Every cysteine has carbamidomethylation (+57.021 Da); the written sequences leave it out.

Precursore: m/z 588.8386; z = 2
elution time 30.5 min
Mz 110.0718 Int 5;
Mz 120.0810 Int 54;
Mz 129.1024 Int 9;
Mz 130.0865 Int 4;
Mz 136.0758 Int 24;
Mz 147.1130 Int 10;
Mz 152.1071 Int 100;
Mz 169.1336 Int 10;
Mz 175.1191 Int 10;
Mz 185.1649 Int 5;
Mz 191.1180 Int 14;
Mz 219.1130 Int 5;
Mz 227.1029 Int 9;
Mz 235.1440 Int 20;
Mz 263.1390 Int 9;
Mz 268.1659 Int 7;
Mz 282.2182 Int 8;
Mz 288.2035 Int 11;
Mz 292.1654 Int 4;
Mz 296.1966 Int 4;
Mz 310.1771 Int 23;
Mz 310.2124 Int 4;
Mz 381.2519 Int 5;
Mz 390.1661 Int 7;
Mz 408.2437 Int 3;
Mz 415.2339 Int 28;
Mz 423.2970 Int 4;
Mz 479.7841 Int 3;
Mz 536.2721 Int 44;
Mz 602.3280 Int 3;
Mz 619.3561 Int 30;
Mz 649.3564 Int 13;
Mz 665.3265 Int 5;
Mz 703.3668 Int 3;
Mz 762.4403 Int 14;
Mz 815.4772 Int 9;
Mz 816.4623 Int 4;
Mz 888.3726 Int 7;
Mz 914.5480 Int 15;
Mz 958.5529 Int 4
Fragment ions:
147.11: y1 +K
310.18: y2 +Y
536.27: y4 +PE
649.36: y5 +L
762.44: y6 +L
958.55: y7 +K(+68.03)
479.78: y7^2
219.11: b2 +FA
415.23: b3 +K(+68.03)
129.10: y1-H2O
130.09: y1-NH3
292.17: y2-H2O
191.12: a2
227.10: int. PE
268.17: int. AK(+68.03)
282.22: int. K(+68.03)L-CO
310.21: int. K(+68.03)L
381.25: int. AK(+68.03)L
390.17: int. PEY
423.30: int. K(+68.03)LL
120.08: imm(F)
136.08: imm(Y)
Best hit: FAK(+68.03)LLPEYK (99%)
Modified residues: crotonylation on K3 | Chemical formula: C59H89N11O14 | Monoisotopic mass: 1175.6590 Da | Matched intensity: 54% | Taxon: Escherichia coli | Precursor neutral mass: 1175.663 Da

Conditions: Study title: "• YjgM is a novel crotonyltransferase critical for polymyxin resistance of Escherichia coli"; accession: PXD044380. Taxon: Escherichia coli. The sample: material: whole-cell protein; genotype: wild type; extract: crotonyl-lysine peptide enrichment. Proteins were digested with trypsin. Spectra were recorded on Q Exactive using HCD fragmentation.